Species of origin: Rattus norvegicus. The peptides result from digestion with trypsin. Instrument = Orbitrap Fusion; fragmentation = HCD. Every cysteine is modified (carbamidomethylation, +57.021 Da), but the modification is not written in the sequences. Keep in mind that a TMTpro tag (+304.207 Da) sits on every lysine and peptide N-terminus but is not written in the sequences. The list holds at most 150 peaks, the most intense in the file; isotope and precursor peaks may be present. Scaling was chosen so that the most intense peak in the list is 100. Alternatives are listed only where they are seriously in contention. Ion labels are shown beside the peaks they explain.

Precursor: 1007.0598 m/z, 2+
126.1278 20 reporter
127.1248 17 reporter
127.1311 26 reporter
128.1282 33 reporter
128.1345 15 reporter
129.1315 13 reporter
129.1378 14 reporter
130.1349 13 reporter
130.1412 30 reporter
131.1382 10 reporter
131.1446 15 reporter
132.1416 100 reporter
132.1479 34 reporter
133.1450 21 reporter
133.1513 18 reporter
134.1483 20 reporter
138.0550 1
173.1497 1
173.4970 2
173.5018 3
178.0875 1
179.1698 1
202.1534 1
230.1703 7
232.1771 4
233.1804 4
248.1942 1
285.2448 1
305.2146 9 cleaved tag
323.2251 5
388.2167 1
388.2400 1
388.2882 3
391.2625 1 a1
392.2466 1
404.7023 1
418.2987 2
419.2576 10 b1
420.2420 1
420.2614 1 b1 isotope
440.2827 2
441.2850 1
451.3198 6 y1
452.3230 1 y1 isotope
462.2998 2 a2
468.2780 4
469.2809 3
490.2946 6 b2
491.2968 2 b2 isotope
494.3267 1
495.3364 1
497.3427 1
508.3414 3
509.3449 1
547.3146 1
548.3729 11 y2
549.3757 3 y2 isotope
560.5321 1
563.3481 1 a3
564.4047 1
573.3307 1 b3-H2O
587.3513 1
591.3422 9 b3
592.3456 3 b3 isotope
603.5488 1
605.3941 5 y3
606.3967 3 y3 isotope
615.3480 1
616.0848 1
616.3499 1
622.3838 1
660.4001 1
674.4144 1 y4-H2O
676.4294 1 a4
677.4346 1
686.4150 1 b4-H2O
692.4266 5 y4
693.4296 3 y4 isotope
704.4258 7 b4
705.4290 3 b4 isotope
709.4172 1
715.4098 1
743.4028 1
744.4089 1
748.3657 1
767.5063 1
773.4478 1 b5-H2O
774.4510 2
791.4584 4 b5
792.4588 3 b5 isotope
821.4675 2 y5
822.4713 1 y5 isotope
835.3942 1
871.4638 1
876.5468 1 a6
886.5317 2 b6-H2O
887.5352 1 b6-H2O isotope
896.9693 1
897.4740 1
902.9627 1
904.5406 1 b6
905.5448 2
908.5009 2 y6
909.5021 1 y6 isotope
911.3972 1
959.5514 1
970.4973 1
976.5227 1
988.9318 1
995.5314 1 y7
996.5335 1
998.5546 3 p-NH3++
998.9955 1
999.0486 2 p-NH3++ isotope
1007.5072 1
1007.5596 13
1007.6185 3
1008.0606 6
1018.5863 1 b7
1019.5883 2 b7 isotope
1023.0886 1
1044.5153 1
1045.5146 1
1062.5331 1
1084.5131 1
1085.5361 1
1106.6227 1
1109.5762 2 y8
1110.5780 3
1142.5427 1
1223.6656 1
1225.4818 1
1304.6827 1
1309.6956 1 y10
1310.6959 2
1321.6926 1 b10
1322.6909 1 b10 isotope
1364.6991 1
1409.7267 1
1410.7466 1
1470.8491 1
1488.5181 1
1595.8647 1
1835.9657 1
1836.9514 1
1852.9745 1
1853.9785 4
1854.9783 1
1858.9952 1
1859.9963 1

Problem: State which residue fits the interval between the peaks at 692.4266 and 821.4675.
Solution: The residue mass of glutamate (E) is 129.0426, which matches the gap of 129.0409.

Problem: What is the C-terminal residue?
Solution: Residue: lysine (K).

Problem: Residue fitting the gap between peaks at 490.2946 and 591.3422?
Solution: For a gap of 101.0476, the match is threonine (T), with residue mass 101.0477.

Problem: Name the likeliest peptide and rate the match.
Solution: NATLSLNSSESGPK, firm, 99%

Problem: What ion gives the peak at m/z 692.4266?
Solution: m/z 692.4266: y4, the last 4 residues (SGPK), charge 1+.

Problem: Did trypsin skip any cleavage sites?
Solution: It has none.